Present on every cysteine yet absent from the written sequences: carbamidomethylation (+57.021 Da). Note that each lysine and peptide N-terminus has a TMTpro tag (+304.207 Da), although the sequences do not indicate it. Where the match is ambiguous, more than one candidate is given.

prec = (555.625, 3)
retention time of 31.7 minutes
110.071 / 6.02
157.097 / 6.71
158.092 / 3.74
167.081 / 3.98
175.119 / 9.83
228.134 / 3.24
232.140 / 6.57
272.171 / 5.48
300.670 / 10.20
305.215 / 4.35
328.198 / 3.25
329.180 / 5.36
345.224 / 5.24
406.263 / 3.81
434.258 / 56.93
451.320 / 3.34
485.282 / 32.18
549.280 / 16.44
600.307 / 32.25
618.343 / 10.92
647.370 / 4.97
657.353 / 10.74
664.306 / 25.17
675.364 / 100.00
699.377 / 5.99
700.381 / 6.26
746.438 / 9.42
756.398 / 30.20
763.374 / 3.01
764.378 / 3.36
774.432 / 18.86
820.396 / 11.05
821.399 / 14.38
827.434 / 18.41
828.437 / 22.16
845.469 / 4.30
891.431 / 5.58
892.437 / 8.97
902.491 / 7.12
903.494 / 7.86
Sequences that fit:
#1 EPSGVAGVDGM(ox)LGR | 99%
Modified residues: oxidation on M11
Chemical formula: C63[13C]7H118N18[15N]2O24S
Explained intensity: 84%
Bonds covered: 11 of 13
Species: Homo sapiens
Order not shown by the fragments: P2-S3, G10-M11
Assigned peaks:
157.097  internal-GV
158.092  y1-NH3
175.119  y1
228.134  internal-GVA
232.140  y2
305.215  cleaved tag
328.198  y3-NH3
345.224  y3
406.263  a1
434.258  b1
485.282  y5-CH4SO
549.280  y5
600.307  y6-CH4SO
618.343  b3
647.370  a4
657.353  b4-H2O
664.306  y6
675.364  b4
699.377  y7-CH4SO
746.438  a5
756.398  y8-CH4SO
763.374  y7
774.432  b5
820.396  y8
827.434  y9-CH4SO
845.469  b6
891.431  y9
902.491  b7
903.494  b7 isotope

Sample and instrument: Sample origin: Homo sapiens. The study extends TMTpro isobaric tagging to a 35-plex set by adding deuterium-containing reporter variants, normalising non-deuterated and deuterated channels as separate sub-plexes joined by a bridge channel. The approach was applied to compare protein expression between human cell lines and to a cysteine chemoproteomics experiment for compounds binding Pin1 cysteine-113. The sample: material: cells. Proteins were cut into peptides with trypsin. Ions fragmented via HCD.